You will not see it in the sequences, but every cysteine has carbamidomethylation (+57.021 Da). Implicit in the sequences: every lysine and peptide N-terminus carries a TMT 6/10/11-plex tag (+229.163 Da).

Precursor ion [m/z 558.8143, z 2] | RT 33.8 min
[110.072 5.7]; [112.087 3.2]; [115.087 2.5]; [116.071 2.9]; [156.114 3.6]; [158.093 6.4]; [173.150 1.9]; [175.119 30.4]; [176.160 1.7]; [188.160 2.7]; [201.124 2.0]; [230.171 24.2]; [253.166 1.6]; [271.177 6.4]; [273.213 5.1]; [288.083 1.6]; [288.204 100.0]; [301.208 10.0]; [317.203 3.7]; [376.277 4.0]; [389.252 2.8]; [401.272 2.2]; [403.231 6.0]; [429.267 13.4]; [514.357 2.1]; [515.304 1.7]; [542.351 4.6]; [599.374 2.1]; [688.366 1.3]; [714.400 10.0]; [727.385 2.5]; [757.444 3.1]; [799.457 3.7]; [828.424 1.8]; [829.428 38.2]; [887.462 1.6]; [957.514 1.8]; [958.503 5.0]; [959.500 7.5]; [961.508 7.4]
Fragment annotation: y1 +R 175.119, y2 +I 288.204, y3 +D 403.231, y6 +LGD 688.366, b1 +A 301.208, b2 +Q 429.267, b3 +L 542.351, b4 +G 599.374, b5 +D 714.400, b6 +D 829.428, y1-17 158.093, y2-17 271.177, a1 273.213, a2 401.272, a3 514.357, internal GDD 288.083, imm(R-17) 112.087, tag ion 230.171
Putative peptide: AQLGDDIR
Match probability: 0.99
Mods: only the fixed ones; Calculated mass: 1115.6138 Da; Precursor error: +0.2 ppm; Share of listed intensity explained: 79%; Bond coverage: 7 of 7; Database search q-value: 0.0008; Organism: Oreochromis niloticus; Observed mass: 1115.614 Da

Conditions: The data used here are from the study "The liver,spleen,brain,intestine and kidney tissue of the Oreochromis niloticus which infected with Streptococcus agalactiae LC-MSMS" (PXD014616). Source species: Oreochromis niloticus niloticus. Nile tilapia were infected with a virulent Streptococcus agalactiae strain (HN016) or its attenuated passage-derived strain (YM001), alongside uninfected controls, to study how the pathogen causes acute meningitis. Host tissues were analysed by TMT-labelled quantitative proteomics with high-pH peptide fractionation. Tissue lysis in urea/SDS, reduction, alkylation, trypsin digestion, TMT labelling, pooling, high-pH reversed-phase fractionation, then nanoLC C18 with Q Exactive MS/MS (m/z 350-1300). Sample details: fraction: 5. For digestion, trypsin was used. The spectra come from Q Exactive, and fragmentation was by HCD.